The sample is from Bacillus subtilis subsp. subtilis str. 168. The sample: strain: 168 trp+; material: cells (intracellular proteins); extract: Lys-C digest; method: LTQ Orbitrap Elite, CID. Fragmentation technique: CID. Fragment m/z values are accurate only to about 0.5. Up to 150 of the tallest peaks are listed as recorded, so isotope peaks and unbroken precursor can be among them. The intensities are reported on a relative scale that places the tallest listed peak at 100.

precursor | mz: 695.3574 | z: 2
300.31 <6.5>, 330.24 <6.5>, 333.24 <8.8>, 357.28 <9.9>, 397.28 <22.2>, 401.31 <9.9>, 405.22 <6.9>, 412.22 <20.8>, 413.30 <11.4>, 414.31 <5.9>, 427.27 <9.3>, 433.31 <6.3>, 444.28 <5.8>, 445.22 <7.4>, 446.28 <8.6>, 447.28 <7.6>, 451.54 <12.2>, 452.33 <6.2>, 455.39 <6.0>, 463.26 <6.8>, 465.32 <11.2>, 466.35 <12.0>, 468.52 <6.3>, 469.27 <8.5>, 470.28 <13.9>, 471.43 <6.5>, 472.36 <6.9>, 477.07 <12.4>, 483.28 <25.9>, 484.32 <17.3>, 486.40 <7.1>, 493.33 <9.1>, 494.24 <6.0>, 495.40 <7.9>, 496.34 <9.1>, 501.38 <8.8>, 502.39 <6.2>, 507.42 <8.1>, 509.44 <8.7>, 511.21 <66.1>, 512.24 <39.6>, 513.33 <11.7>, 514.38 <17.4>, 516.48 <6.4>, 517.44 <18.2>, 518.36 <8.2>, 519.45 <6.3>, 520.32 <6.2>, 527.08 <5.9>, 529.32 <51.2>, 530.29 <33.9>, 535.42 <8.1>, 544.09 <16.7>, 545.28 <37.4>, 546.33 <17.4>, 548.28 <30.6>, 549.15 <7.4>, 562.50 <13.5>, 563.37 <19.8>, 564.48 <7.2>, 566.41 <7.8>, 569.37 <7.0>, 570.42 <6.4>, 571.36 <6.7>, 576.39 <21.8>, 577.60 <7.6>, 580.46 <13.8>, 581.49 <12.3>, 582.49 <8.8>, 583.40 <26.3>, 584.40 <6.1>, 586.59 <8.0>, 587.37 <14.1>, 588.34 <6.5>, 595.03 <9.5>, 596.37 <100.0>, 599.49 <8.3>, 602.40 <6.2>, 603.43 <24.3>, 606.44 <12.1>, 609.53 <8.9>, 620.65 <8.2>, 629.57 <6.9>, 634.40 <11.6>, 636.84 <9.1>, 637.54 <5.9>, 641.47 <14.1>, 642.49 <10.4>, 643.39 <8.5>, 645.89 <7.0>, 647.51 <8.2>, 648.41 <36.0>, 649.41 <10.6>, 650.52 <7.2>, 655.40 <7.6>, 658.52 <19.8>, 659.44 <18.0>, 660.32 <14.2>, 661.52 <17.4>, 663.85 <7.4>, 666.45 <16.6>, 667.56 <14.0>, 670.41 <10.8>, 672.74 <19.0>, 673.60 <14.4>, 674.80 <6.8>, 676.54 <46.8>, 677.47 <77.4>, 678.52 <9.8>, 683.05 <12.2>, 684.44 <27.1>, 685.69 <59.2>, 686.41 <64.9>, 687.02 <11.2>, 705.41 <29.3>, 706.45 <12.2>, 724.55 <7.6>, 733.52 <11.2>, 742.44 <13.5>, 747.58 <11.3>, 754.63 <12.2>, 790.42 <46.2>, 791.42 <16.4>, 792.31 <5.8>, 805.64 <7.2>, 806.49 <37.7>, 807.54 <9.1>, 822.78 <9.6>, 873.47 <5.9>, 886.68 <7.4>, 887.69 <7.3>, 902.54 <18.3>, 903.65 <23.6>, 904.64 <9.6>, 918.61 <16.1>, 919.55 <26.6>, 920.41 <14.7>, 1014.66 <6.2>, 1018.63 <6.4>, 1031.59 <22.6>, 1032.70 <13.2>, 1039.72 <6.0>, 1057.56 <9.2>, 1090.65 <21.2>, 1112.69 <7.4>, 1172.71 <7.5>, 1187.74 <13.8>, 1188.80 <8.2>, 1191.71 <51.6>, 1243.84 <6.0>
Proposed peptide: VVTGDGNVMALDAK, probability 99%
Monoisotopic mass: 1388.6970 Da
Share of listed intensity explained: 25%
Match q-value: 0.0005
From protein: Succinate--CoA ligase [ADP-forming] subunit beta (sucC, P80886)
Protein's organism: Bacillus subtilis
Neutral mass: 1388.700 Da
Ions assigned: b3+ 300.31; y3+ 333.24; b4+ 357.28; a5+ 444.28; y4+ 446.28; b5+ 472.36; a6+ 501.38; b6-H2O+ 511.21; y5+ 517.44; y5+ 13C 518.36; b6+ 529.32; y12++ 596.37; y6+ 648.41; y6+ 13C 649.41; p-H2O++ 686.41; b8-H2O+ 724.55; b8+ 742.44; y7+ 747.58; b9+ 873.47; y9+ 918.61; b11+ 1057.56; y11+ 1090.65; b12+ 1172.71; y12+ 1191.71; b13+ 1243.84